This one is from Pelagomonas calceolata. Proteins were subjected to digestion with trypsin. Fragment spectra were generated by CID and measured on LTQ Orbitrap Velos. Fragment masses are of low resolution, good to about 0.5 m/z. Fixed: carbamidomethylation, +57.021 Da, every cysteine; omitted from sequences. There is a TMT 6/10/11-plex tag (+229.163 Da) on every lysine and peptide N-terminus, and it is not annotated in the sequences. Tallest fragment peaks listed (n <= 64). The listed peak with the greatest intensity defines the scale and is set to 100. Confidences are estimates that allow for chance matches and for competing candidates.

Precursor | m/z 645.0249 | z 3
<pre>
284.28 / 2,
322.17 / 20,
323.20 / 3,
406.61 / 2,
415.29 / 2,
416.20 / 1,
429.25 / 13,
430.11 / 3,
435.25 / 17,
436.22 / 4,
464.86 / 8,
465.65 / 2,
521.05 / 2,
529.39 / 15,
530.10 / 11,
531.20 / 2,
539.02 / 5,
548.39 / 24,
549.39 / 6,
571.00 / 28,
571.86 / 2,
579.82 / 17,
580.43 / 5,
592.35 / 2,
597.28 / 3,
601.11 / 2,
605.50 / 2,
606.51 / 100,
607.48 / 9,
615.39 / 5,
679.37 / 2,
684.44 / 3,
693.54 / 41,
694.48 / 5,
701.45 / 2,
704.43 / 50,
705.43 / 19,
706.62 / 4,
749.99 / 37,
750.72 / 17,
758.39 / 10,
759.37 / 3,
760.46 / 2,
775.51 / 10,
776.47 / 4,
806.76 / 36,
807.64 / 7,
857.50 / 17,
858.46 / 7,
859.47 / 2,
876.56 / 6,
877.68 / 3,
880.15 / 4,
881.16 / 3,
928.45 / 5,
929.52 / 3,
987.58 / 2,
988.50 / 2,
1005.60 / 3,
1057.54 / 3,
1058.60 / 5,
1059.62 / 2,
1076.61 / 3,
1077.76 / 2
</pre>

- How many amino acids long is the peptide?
  Residue count: 17.

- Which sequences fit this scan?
  DALGDGVAETAGVILFR (0.99)

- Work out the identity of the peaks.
  y2+ 322.17, b7++ 429.25, y3+ 435.25, y3+ M+1 436.22, b8++ 464.86, b3+ 529.39, y10++ 539.02, y4+ 548.39, y4+ M+1 549.39, b10-H2O++ 571.00, b11-H2O++ 606.51, b11++ 615.39, b13++ 693.54, b5+ 701.45, y6+ 704.43, y6+ M+1 705.43, b14++ 749.99, b6+ 758.39, y7+ 775.51, y7+ M+1 776.47, b15++ 806.76, b7+ 857.50, b7+ M+1 858.46, y8+ 876.56, y8+ M+1 877.68, b16++ 880.15, b8+ 928.45, b8+ M+1 929.52, y9-H2O+ 987.58, y9-H2O+ M+1 988.50, y9+ 1005.60, b9+ 1057.54, y10-H2O+ 1058.60, y10+ 1076.61, y10+ M+1 1077.76

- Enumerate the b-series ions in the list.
  b3, b5, b6, b7, b8, b9, b11, b13, b14, b15 and b16.

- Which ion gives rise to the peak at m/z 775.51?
  mz=775.51; ion=y7+; description=the last 7 residues (AGVILFR), charge 1+

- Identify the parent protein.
  Globin domain-containing protein (PECAL_6P03410, A0A8J2T2C1), residues 137 to 153.